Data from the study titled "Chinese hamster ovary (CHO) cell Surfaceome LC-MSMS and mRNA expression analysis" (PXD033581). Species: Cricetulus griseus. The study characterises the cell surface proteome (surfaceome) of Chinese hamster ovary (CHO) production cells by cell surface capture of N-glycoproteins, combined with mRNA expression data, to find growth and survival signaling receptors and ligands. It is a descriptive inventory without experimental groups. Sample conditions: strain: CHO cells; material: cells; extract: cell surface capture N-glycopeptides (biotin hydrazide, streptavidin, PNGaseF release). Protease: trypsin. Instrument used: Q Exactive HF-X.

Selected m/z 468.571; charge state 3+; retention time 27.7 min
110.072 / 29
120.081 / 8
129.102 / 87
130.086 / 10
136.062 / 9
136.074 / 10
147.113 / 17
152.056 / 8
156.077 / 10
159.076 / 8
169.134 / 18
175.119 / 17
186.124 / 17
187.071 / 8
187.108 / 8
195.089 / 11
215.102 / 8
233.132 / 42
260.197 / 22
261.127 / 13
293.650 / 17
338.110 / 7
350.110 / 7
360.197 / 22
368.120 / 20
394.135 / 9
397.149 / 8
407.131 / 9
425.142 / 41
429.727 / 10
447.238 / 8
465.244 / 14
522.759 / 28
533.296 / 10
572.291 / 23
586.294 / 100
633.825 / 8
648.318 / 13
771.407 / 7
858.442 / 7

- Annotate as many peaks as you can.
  {"159.076": "internal AS", "175.119": "y1", "186.124": "internal GK", "187.071": "internal N[+0.9840]A", "187.108": "internal VN[+0.9840]-CO", "215.102": "internal VN[+0.9840]", "233.132": "a2", "261.127": "b2", "293.650": "y5^2+", "360.197": "b3", "429.727": "y8^2+", "447.238": "prec-CH4SO^3+", "465.244": "y9^2+", "522.759": "b10^2+", "572.291": "y11^2+", "586.294": "y5", "771.407": "y7", "858.442": "y8"}

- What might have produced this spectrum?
  M[+15.9949]LVN[+0.9840]ASGKPEGQR [confident]

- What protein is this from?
  protein-tyrosine-phosphatase (Ptprm, A0A9J7JD11), residues 69 to 81; number of other genes with the same peptide: 1.